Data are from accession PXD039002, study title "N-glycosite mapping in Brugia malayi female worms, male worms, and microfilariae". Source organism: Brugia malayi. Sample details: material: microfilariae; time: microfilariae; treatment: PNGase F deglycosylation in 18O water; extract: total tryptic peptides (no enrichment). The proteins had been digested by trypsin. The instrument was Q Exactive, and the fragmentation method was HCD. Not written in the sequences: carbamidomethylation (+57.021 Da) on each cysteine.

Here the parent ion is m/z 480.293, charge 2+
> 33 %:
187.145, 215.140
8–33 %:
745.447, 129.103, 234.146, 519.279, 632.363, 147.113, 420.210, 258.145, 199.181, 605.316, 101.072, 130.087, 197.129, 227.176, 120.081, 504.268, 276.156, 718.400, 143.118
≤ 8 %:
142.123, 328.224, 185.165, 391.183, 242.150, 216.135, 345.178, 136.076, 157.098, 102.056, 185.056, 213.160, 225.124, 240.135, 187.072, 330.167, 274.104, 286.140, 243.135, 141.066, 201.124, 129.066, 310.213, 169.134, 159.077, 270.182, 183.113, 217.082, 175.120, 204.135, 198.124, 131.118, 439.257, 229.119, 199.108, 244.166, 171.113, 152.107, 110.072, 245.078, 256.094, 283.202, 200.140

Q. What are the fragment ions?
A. 102.056 Imm-E | 129.103 y1-H2O | 130.087 y1-NH3 | 147.113 y1 | 157.098 internal VG | 159.077 internal GE-CO | 185.165 internal LV-CO | 187.072 internal GE | 187.145 a2 | 197.129 b2-H2O | 199.181 internal LL-CO | 213.160 internal LV | 215.140 b2 | 216.135 y2-H2O | 217.082 internal ES | 227.176 internal LL | 234.146 y2 | 256.094 internal GES-H2O | 270.182 internal LVG | 274.104 internal GES | 286.140 internal VGE | 310.213 b3-H2O | 328.224 b3 | 345.178 y3-H2O | 420.210 y4 | 519.279 y5 | 632.363 y6 | 745.447 y7

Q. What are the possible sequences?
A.
1. TLLLVGESK: high